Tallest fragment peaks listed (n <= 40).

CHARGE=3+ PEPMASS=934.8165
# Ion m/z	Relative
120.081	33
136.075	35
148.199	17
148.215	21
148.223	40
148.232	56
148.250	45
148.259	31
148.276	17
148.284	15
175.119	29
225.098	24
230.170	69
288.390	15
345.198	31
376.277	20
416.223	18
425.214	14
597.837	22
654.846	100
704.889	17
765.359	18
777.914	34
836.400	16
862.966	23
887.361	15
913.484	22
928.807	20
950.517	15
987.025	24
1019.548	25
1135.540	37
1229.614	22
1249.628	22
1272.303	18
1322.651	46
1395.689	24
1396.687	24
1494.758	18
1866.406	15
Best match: (tmt)-N(deam)YQEAK(tmt)DVFLGTFLYEYSR [secure]
Mods: a TMT 6/10/11-plex tag on the N-terminus, deamidation on N1 and a TMT 6/10/11-plex tag on K6
Precursor mass error: -1.5 ppm
Cleavages seen: 12 of 18
From protein: Albumin (ALB, P49064)
Location: 342-360
Protein's organism: Felis catus
Stretches of unproven order: Y2-E4, K6-D7, L14-E16, Y17-S18
Peak identities: 175.119 (y1); 425.214 (y3); 1135.540 (y9); 1395.689 (y11); 1494.758 (y12); 1019.548 (y15 2+); 1229.614 (y18 2+); 345.198 (b1); 765.359 (b4); 836.400 (b5); 654.846 (b7 2+); 777.914 (b9 2+); 862.966 (b11 2+); 913.484 (b12 2+); 987.025 (b13 2+); 928.807 (prec-H2O 3+); 120.081 (imm F); 136.075 (imm Y); 230.170 (cleaved tag); 1396.687 (y11 isotope)

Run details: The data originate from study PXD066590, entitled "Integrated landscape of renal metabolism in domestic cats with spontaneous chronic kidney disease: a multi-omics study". Organism(s): Felis catus. Recorded for this sample: material: kidney medulla. The proteins underwent trypsin digestion. Acquisition was done on Orbitrap Fusion Lumos.